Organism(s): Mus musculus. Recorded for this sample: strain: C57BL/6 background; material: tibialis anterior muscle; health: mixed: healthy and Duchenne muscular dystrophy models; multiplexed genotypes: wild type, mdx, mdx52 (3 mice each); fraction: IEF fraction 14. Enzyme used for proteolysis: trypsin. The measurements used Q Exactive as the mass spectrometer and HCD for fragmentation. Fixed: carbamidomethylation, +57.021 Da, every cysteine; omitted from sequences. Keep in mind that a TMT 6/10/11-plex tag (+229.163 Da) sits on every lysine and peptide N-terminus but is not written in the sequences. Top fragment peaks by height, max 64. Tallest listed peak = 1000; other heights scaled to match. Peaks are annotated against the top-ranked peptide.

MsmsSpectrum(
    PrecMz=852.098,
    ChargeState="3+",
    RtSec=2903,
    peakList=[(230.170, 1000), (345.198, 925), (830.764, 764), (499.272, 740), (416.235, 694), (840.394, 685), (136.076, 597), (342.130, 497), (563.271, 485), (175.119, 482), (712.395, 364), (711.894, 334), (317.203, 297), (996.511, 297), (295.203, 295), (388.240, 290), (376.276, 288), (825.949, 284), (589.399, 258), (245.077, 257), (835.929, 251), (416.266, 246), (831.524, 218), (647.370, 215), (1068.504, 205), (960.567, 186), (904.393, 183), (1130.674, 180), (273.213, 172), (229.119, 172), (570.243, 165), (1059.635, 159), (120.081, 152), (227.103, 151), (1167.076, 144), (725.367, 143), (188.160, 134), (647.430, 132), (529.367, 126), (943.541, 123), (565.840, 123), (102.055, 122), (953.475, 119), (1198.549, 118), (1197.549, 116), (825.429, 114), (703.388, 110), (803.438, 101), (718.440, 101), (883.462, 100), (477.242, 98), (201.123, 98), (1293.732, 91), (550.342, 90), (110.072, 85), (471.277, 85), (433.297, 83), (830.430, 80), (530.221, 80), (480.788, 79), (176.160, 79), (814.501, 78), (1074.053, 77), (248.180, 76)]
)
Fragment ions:
175.119 → y1 +R
589.399 → y3 +GK
295.203 → y3^2+
718.440 → y4 +E
831.524 → y5 +I
416.266 → y5^2+
960.567 → y6 +E
480.788 → y6^2+
1059.635 → y7 +V
1130.674 → y8 +A
565.840 → y8^2+
1293.732 → y9 +Y
647.370 → y9^2+
711.894 → y10^2+ +E
825.949 → y12^2+ +ID
883.462 → y13^2+ +D
996.511 → y15^2+ +PE
345.198 → b1 +N[+0.9840]
416.235 → b2 +A
563.271 → b3 +M[+15.9949]
904.393 → b6 +PED
814.501 → y5-NH3
943.541 → y6-NH3
499.272 → b3-CH4SO
725.367 → b5-CH4SO
840.394 → b6-CH4SO
953.475 → b7-CH4SO
1068.504 → b8-CH4SO
1197.549 → b9-CH4SO
317.203 → a1
388.240 → a2
830.764 → precursor-CH4SO^3+
201.123 → internal DI-CO
227.103 → internal PE
229.119 → internal DI
245.077 → internal ED
342.130 → internal PED
570.243 → internal PEDID
102.055 → immonium E
136.076 → immonium Y
230.170 → intact tag
712.395 → y10^2+ iso1
1198.549 → b9-CH4SO iso1
Potential peptides: {"N[+0.9840]AM[+15.9949]PEDIDEYAVEIEGKR": 0.99}
Mods: deamidation on N1 and oxidation on M3 | Formula: C104[13C]8H178N24[15N]2O39S | Bonds covered: 14 of 17 | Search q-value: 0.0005 | Precursor neutral mass: 2553.272 Da